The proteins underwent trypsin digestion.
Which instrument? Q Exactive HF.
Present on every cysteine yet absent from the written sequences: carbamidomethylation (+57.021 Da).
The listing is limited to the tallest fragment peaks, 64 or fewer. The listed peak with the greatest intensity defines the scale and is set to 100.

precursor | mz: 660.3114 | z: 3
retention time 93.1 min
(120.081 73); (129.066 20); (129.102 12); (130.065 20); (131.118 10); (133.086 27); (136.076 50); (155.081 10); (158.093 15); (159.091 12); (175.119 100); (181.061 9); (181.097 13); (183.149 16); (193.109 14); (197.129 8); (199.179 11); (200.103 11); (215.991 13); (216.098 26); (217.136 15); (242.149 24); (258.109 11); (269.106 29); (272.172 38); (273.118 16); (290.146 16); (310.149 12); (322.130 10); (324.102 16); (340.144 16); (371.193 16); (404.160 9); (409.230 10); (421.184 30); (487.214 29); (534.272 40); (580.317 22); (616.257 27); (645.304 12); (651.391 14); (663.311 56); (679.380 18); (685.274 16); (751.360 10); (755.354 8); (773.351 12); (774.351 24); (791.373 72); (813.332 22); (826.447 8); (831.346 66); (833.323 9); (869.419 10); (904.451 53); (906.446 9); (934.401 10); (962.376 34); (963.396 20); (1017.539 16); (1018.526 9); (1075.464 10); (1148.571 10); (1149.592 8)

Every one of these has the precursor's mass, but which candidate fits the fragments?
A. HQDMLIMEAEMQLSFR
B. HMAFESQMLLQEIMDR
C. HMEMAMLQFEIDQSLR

Answer: B
Matched b and y fragment ions: 1 for A, 16 for B and 2 for C.

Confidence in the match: 99%
Assignments: 120.081: imm(F) | 158.093: y1-17 | 175.119: y1 | 216.098: internal SQ | 242.149: internal LQ | 258.109: internal QE | 269.106: b2 | 273.118: y2-17 | 290.146: y2 | 322.130: b3-18 | 340.144: b3 | 371.193: internal LQE | 404.160: y3-17 | 421.184: y3 | 487.214: b4 | 534.272: y4 | 616.257: b5 | 645.304: y5-18 | 663.311: y5 | 685.274: b6-18 | 773.351: y6-18 | 774.351: y6-17 | 791.373: y6 | 813.332: b7-18 | 831.346: b7 | 904.451: y7 | 962.376: b8 | 1017.539: y8 | 1075.464: b9 | 1148.571: y9